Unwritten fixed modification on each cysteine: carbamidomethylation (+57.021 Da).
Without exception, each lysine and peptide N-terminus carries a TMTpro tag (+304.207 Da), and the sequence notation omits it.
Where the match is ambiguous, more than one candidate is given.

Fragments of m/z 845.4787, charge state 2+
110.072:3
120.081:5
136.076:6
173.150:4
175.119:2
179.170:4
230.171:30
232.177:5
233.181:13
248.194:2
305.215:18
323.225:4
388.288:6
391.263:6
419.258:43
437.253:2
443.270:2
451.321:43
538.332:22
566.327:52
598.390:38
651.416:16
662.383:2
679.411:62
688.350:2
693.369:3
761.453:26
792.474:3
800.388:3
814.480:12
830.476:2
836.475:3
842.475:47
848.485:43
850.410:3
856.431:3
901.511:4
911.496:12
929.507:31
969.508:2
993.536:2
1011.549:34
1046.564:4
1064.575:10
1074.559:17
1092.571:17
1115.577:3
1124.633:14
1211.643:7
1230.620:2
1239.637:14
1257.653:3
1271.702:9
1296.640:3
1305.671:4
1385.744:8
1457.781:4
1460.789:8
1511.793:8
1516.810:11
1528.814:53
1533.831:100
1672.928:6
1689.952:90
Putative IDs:
1. NFLYSYFK 0.99
Chemical formula: C71[13C]14H122N12[15N]4O19
Calculated monoisotopic mass: 1688.9423 Da
Error: +0.3 ppm
Organism: Python bivittatus
Ion assignments: 451.321 [y1 +K], 598.390 [y2 +F], 761.453 [y3 +Y], 848.485 [y4 +S], 1011.549 [y5 +Y], 1124.633 [y6 +L], 1271.702 [y7 +F], 419.258 [b1 +N], 566.327 [b2 +F], 679.411 [b3 +L], 842.475 [b4 +Y], 929.507 [b5 +S], 1092.571 [b6 +Y], 1239.637 [b7 +F], 830.476 [y4-H2O], 993.536 [y5-H2O], 662.383 [b3-NH3], 911.496 [b5-H2O], 1074.559 [b6-H2O], 391.263 [a1], 538.332 [a2], 651.416 [a3], 814.480 [a4], 901.511 [a5], 1064.575 [a6], 1211.643 [a7], 836.475 [precursor-H2O(2+)], 1689.952 [precursor], 120.081 [immonium F], 136.076 [immonium Y], 305.215 [cleaved tag]

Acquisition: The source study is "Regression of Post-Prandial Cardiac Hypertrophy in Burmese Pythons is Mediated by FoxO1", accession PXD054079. The sample was sourced from Python bivittatus. Conditions of this sample: material: heart ventricle tissue; mixed: pooled feeding timepoints (TMT multiplex). The proteins had been digested by trypsin. The instrument in this experiment was Q Exactive HF-X. Note that fragments of known charge are reported as if singly charged.